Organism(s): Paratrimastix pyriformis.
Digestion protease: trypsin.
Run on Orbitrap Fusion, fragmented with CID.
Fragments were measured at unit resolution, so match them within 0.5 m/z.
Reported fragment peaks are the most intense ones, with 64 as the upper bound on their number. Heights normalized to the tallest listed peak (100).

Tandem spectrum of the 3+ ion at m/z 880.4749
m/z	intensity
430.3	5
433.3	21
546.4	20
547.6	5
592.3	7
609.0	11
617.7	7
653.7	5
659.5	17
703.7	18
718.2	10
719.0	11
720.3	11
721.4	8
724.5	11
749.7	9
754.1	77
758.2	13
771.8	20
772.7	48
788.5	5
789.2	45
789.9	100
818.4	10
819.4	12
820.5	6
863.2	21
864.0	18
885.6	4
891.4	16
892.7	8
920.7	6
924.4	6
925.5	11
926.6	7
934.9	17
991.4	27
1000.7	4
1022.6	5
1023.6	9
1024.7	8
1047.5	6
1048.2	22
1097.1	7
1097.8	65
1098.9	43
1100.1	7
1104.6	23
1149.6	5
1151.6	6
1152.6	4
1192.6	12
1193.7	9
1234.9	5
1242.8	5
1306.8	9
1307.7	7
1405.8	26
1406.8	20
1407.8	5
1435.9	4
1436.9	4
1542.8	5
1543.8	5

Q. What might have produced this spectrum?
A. [+229.1629]-LLC[+57.0215]C[+57.0215]DWDNVHPDILILGK[+229.1629] [99%]

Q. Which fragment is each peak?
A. 433.3 = y2, 546.4 = y3, 547.6 = y3 iso1, 609.0 = y9-H2O²⁺, 659.5 = y4, 703.7 = b9²⁺, 724.5 = y11²⁺, 771.8 = b10²⁺, 772.7 = y5, 885.6 = y6, 891.4 = b5, 925.5 = b13-H2O²⁺, 934.9 = b13²⁺, 991.4 = b14²⁺, 1000.7 = y7, 1047.5 = b15²⁺, 1097.8 = y8, 1098.9 = y8 iso1, 1192.6 = b7, 1193.7 = b7 iso1, 1234.9 = y9, 1306.8 = b8, 1307.7 = b8 iso1, 1405.8 = b9, 1406.8 = b9 iso1, 1542.8 = b10, 1543.8 = b10 iso1